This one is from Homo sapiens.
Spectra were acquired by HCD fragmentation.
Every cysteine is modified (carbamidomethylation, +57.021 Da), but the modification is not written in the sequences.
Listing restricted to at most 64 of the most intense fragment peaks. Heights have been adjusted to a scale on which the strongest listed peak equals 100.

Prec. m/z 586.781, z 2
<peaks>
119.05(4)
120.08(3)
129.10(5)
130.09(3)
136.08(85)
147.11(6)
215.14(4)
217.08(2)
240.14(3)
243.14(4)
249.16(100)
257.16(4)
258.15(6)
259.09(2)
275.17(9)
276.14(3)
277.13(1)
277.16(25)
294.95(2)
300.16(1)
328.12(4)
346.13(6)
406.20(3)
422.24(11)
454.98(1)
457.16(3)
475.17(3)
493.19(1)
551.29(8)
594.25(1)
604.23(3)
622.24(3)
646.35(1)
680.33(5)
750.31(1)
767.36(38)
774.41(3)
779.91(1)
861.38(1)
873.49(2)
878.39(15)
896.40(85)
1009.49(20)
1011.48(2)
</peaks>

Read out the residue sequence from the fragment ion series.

Precursor (2+) at m/z 586.781: neutral mass 1171.547 Da.

Starting from water plus a proton (19.018), the y series reads from the C-terminus:
y1 147.11: +128.09 = K
y2 275.17: +128.06 = Q
y3 422.24: +147.07 = F
y4 551.29: +129.05 = E
y5 680.33: +129.04 = E
y6 767.36: +87.03 = S
y7 896.40: +129.04 = E
y8 1009.49: +113.09 = L/I
Spacing between the final y ion and MH+: 163.06 = Y

From a start of one proton (1.007), the b ions read from the N-terminal end:
b2 277.16: +276.15 = perhaps L/I + Y (order unknown)
b3 406.20: +129.04 = E

Record: peptide YLESEEFQK, matched; mass 1171.540 Da, calculated. Telling L from I takes more than these masses.

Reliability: very strong, 99%
Fragment matches: 147.11 = y_1 | 275.17 = y_2 | 422.24 = y_3 | 551.29 = y_4 | 680.33 = y_5 | 767.36 = y_6 | 896.40 = y_7 | 1009.49 = y_8 | 277.16 = b_2 | 406.20 = b_3 | 129.10 = y_1-H2O | 130.09 = y_1-NH3 | 257.16 = y_2-H2O | 258.15 = y_2-NH3 | 878.39 = y_7-H2O | 249.16 = a_2 | 215.14 = LE-CO internal | 217.08 = ES internal | 243.14 = LE internal | 259.09 = EE internal | 276.14 = FQ internal | 328.12 = ESE-H2O internal | 346.13 = ESE internal | 475.17 = ESEE internal | 493.19 = SEEF internal | 120.08 = imm. F | 136.08 = imm. Y